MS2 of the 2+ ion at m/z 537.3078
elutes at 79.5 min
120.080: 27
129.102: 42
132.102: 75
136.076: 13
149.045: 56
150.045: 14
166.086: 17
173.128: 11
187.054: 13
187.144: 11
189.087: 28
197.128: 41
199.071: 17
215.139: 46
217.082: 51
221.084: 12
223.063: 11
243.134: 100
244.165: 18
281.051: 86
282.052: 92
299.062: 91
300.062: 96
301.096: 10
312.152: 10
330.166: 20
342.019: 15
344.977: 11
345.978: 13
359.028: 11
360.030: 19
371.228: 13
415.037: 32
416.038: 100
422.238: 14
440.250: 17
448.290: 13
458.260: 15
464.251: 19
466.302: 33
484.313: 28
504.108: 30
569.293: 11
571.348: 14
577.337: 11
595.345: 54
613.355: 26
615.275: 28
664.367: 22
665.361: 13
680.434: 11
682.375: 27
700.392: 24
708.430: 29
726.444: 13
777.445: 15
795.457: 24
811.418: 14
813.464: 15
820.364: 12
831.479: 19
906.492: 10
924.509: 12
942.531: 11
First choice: EIKIEISEL (confidence 99%)
Mods: none
Matched intensity: 28%
Source protein: Keratin, type II cytoskeletal 2 epidermal (KRT2, P35908)
Location: 391-399
Organism: Homo sapiens
Precursor neutral mass: 1072.601 Da
Specificity: one end was not made by the enzyme
Order not fixed by the main ion series: E1-I2
Fragment matches:
120.080: 27 = ?
129.102: 42 = ?
132.102: 75 = y1
136.076: 13 = ?
149.045: 56 = ?
150.045: 14 = ?
166.086: 17 = ?
173.128: 11 = ?
187.054: 13 = ?
187.144: 11 = ?
189.087: 28 = ?
197.128: 41 = ?
199.071: 17 = ?
215.139: 46 = a2
217.082: 51 = ?
221.084: 12 = ?
223.063: 11 = ?
243.134: 100 = b2
244.165: 18 = ?
281.051: 86 = ?
282.052: 92 = ?
299.062: 91 = ?
300.062: 96 = ?
301.096: 10 = ?
312.152: 10 = ?
330.166: 20 = y3-H2O
342.019: 15 = ?
344.977: 11 = ?
345.978: 13 = ?
359.028: 11 = ?
360.030: 19 = ?
371.228: 13 = b3
415.037: 32 = ?
416.038: 100 = ?
422.238: 14 = ?
440.250: 17 = ?
448.290: 13 = ?
458.260: 15 = ?
464.251: 19 = ?
466.302: 33 = b4-H2O
484.313: 28 = b4
504.108: 30 = ?
569.293: 11 = ?
571.348: 14 = ?
577.337: 11 = ?
595.345: 54 = b5-H2O
613.355: 26 = b5
615.275: 28 = ?
664.367: 22 = ?
665.361: 13 = ?
680.434: 11 = ?
682.375: 27 = ?
700.392: 24 = ?
708.430: 29 = b6-H2O
726.444: 13 = b6
777.445: 15 = ?
795.457: 24 = b7-H2O
811.418: 14 = ?
813.464: 15 = b7
820.364: 12 = ?
831.479: 19 = y7
906.492: 10 = ?
924.509: 12 = b8-H2O
942.531: 11 = ?

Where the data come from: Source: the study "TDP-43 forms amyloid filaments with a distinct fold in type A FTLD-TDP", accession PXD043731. The sample is from Homo sapiens. Enzyme: chymotrypsin. MS instrument: Orbitrap Eclipse | fragmentation: HCD.